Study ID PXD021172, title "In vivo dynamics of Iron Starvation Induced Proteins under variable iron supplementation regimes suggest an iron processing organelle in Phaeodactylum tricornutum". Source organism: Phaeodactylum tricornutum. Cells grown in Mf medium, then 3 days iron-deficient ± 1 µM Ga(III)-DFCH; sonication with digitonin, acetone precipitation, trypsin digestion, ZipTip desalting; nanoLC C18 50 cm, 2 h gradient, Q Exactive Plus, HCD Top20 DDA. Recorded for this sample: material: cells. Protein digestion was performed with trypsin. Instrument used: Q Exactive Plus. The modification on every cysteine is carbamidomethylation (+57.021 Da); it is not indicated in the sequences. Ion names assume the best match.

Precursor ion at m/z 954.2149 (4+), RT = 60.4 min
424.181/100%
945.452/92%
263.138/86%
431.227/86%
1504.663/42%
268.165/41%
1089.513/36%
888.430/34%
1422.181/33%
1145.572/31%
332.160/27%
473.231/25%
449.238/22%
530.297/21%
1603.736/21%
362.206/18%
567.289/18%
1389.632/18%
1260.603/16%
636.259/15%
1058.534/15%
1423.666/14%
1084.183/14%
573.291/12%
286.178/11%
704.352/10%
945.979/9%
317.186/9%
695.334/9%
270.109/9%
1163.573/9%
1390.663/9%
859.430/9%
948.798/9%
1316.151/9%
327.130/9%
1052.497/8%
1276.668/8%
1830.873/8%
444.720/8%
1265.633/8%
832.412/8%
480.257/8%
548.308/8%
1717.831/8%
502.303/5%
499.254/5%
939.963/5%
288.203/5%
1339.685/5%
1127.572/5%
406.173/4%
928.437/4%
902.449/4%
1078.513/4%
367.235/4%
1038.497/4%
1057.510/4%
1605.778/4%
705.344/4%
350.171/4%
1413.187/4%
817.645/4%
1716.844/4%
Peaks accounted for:
263.138 b2
268.165 internal-IGP
270.109 internal-GPD
286.178 internal-VSV
327.130 internal-GGPD
332.160 internal-YVS-H2O
350.171 internal-YVS
362.206 b3
424.181 internal-PGGPD
431.227 b4-H2O
444.720 y8(2+)
449.238 b4
473.231 y9(2+)
480.257 y4
499.254 internal-PDTGK
530.297 b5-H2O
548.308 b5
567.289 y5
573.291 y11(2+)
695.334 y13(2+)
704.352 y6
888.430 y8
928.437 y9-NH3
945.452 y9
1052.497 y19(2+)
1058.534 y10
1089.513 y31(3+)
1127.572 y11-H2O
1145.572 y11
1260.603 y12
1265.633 y23(2+)
1316.151 y24(2+)
1389.632 y13
1413.187 y26-H2O(2+)
1422.181 y26(2+)
1504.663 y14
1603.736 y15
1716.844 y16
1717.831 y33-H2O(2+)
1830.873 y17
Peptide call: VYVSVPGGPDPDTGKIQSWNLVDEDSIGPSHSFTGR (prob. 99%)
Modifications: none
Mass error: +0.6 ppm
Intensity explained: 84%
Backbone bonds with an ion: 21 of 35
From protein: Cell surface protein (PTTT1_LOCUS20250, A0A8J9T4P2)
Neutral mass: 3812.830 Da